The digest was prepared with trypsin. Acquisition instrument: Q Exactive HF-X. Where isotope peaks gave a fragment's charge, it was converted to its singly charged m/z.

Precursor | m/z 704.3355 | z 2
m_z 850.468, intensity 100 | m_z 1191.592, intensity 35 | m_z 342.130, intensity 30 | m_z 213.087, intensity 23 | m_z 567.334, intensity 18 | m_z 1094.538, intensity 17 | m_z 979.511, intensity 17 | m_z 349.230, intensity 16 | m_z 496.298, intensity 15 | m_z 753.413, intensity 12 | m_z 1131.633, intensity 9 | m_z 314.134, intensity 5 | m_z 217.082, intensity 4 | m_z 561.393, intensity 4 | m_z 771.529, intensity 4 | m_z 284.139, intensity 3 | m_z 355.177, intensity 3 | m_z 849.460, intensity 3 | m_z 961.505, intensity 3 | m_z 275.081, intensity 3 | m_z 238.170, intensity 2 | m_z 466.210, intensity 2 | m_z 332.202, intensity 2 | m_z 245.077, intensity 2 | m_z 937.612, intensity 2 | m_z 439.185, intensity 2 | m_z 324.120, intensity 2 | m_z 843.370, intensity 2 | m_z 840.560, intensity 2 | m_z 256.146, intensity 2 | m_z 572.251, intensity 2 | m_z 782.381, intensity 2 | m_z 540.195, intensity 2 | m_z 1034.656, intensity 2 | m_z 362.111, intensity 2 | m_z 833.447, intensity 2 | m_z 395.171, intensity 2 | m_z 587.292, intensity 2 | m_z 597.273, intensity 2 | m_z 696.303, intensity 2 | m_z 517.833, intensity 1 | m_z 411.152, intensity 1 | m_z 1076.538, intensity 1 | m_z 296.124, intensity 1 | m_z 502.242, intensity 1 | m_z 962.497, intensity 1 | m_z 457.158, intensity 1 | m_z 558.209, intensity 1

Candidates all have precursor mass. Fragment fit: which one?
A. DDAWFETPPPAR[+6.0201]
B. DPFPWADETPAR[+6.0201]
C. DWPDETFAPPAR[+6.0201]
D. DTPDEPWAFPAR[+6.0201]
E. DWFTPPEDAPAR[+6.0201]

D, sequence DTPDEPWAFPAR[+6.0201]. The b and y ions that match come to 1 for A, 2 for B, 1 for C, 11 for D and 1 for E.

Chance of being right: 0.99
Interpreted peaks: y7 at 850.468 | y10 at 1191.592 | internal PDE at 342.130 | internal PD at 213.087 | y5 at 567.334 | y9 at 1094.538 | y8 at 979.511 | y3 at 349.230 | y4 at 496.298 | y6 at 753.413 | b3 at 314.134 | b2 at 217.082 | internal PW at 284.139 | internal PWA at 355.177 | y8-H2O at 961.505 | y3-NH3 at 332.202 | internal DE at 245.077 | internal PDEP at 439.185 | internal PDE-H2O at 324.120 | internal PW-CO at 256.146 | b5-H2O at 540.195 | y7-NH3 at 833.447 | y10-H2O++ at 587.292 | internal PDEPWA at 696.303 | b4-H2O at 411.152 | b3-H2O at 296.124 | internal PWAF at 502.242 | y8-H2O M+1 at 962.497 | b5 at 558.209